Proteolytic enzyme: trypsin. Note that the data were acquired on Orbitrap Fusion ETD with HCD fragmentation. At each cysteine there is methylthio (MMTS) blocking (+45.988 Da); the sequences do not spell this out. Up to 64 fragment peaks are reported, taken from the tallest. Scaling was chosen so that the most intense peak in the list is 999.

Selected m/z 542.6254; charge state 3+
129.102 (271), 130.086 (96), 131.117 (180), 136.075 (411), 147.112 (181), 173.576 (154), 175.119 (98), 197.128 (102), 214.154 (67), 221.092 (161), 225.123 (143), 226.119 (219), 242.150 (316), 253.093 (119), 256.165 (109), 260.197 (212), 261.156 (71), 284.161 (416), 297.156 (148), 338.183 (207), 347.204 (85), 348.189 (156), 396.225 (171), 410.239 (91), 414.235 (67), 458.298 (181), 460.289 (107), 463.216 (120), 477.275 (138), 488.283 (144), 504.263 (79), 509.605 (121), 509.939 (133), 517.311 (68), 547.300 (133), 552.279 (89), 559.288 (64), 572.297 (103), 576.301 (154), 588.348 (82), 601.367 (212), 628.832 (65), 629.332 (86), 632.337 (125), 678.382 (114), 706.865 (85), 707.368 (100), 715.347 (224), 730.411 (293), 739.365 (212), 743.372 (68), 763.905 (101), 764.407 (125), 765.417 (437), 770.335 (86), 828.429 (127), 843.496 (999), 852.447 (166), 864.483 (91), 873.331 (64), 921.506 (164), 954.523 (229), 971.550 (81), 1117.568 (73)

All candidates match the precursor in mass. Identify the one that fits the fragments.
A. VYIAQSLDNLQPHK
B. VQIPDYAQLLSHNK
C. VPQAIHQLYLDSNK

C fits best. b and y ions matched in the spectrum: 3 for A, 3 for B and 12 for C.

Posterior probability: 0.99
Peaks accounted for: 129.102: y1-H2O, 130.086: y1-NH3, 136.075: imm Y, 147.112: y1, 197.128: b2, 261.156: y2, 297.156: int PQA, 348.189: y3, 396.225: b4, 410.239: int PQAI, 463.216: y4, 509.605: y13+++, 509.939: y13+++ iso1, 547.300: int PQAIH, 559.288: y9++, 576.301: y5, 706.865: y12-NH3++, 707.368: y12-NH3++ iso1, 739.365: y6, 763.905: y13++, 764.407: y13++ iso1, 852.447: y7, 1117.568: y9
Likely co-fragmented peptide: YGVSGYPTLK [z=2] - 221.092: b2, 260.197: y2, 458.298: y4, 678.382: y6, 765.417: y7, 864.483: y8, 921.506: y9